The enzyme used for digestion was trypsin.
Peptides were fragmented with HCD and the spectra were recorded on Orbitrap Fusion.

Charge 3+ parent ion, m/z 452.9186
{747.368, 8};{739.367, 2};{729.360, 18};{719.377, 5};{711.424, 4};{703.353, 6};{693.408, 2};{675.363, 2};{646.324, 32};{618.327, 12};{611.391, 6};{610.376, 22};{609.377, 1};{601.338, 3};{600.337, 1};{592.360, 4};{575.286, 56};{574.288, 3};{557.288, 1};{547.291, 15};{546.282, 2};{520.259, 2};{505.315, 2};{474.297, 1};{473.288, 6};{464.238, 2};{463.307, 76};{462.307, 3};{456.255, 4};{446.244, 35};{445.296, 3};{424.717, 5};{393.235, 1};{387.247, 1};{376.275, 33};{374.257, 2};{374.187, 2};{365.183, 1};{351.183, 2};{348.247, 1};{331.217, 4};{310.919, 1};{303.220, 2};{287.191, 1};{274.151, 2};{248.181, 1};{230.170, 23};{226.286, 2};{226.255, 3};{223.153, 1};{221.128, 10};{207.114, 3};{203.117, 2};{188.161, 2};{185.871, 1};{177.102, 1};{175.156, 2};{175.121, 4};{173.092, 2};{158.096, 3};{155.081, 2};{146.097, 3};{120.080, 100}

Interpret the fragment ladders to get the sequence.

For the precursor at m/z 452.9186 in charge state 3+, the neutral mass is 1355.734 Da.

Reading the y ions from the C-terminus, with water plus a proton (19.018) as the start:
y1 376.275: +357.257 = K(+229.16)
y2 463.307: +87.032 = S
y3 610.376: +147.069 = F
y4 711.424: +101.048 = T
Remaining mass between the last y ion and MH+: 645.32 = an unresolved gap

b ladder, starting at 1.007 for a proton, read from the N-terminus:
b1 331.217: +330.210 = T with the terminal +229.16
b2 446.244: +115.027 = D
b3 575.286: +129.042 = E
b4 646.324: +71.038 = A
b5 747.368: +101.044 = T
What remains between the final b ion and the whole peptide (MH+, less water)? 591.36 = an unresolved gap

Match = [TMT6plex]-TDEATFSK[TMT6plex], mass (calc.) = 1355.734 Da.

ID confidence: 99%
Peaks accounted for: Imm-F 120.080, int. AT-H2O 155.081, int. AT 173.092, y2-H2O^2+ 223.153, cleaved tag 230.170, a1 303.220, b1 331.217, y1 376.275, y2-H2O 445.296, b2 446.244, y6^2+ 456.255, y2 463.307, a3 547.291, b3 575.286, y3-H2O 592.360, y3 610.376, a4 618.327, b4 646.324, y4-H2O 693.408, y4 711.424, a5 719.377, b5-H2O 729.360, b5 747.368